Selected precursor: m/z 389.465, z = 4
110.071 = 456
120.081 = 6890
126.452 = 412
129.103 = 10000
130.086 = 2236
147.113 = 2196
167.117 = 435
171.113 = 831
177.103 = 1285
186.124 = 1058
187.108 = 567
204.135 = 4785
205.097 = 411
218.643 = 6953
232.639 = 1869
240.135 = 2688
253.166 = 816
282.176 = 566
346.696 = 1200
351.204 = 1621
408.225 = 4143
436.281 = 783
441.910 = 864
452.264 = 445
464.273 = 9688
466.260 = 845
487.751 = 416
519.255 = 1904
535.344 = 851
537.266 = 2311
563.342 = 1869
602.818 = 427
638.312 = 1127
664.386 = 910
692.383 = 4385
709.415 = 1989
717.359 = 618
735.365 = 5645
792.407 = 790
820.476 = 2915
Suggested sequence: IRGHVEKPTEGFGK [99%]
Modified residues: none
Elemental formula: C69H111N21O20
Monoisotopic mass: 1553.8314 Da
Explained intensity: 82%
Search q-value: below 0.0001
Measured neutral mass: 1553.831 Da
Residues whose order the peaks leave open: I1-H4
Assignments: 110.071 immonium H, 120.081 immonium F, 129.103 y1-H2O, 130.086 y1-NH3, 147.113 y1, 177.103 internal GF-CO, 186.124 y2-H2O, 187.108 y2-NH3, 204.135 y2, 205.097 internal GF, 232.639 b4^2, 253.166 b2-NH3, 282.176 b5^2, 346.696 b6^2, 351.204 y3, 408.225 y4, 436.281 a4, 464.273 b4, 487.751 y9-H2O^2, 519.255 y5-H2O, 535.344 a5, 537.266 y5, 563.342 b5, 602.818 b11^2, 638.312 y6, 664.386 a6, 692.383 b6, 717.359 y7-H2O, 735.365 y7, 820.476 b7

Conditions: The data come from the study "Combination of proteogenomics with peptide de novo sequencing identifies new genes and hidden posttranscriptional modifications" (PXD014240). Source organism: Sordaria macrospora. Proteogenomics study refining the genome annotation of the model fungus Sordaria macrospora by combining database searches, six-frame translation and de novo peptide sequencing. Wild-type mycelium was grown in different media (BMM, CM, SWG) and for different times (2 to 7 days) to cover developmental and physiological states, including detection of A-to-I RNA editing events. The sample: strain: R19027 (wild type); genotype: wild type; genome: PRJNA391581; material: mycelium; time: 7 days; medium: BMM liquid medium; method: trypsin digestion, pH 8. Digestion: trypsin.